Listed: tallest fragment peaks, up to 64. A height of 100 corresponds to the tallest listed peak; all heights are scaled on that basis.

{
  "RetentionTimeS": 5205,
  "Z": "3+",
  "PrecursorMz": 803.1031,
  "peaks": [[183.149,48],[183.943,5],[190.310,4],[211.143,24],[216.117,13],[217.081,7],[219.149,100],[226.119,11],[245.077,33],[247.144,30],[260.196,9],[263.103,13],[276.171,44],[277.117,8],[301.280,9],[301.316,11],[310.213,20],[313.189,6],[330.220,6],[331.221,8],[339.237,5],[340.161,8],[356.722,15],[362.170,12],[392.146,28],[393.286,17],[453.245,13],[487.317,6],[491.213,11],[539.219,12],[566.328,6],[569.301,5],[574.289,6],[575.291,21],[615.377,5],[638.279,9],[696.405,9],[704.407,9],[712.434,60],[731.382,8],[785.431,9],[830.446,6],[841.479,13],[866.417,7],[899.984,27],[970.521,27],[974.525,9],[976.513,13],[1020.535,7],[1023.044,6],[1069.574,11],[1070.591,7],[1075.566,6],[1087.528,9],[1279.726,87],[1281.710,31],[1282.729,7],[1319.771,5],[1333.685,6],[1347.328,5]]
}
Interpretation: YAKVFDEFKPLVEEPQNLIK (0.99)
Formula: C114H175N25O32 | Precursor error: +1.6 ppm | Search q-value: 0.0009 | Taxon: Homo sapiens | Cleavage: one end was not made by the enzyme
Explained peaks:
  1279.73 y11
  712.43 y6
  392.15 internal FDE
  970.52 y8
  899.98 y15²⁺
  310.21 internal PLV
  356.72 y6²⁺
  453.25 internal PQNL
  841.48 y7
  362.17 internal VFD
  1069.57 y9
  491.21 internal VFDE
  704.41 y12²⁺
  260.20 y2
  340.16 internal PQN
  487.32 y4
  566.33 internal PQNLI
  1023.04 y17²⁺
  339.24 internal KPL
  615.38 y5

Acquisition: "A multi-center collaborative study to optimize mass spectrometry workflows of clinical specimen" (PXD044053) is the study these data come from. The sample under study is from Homo sapiens. Proteins were subjected to digestion with trypsin. Ions fragmented via HCD.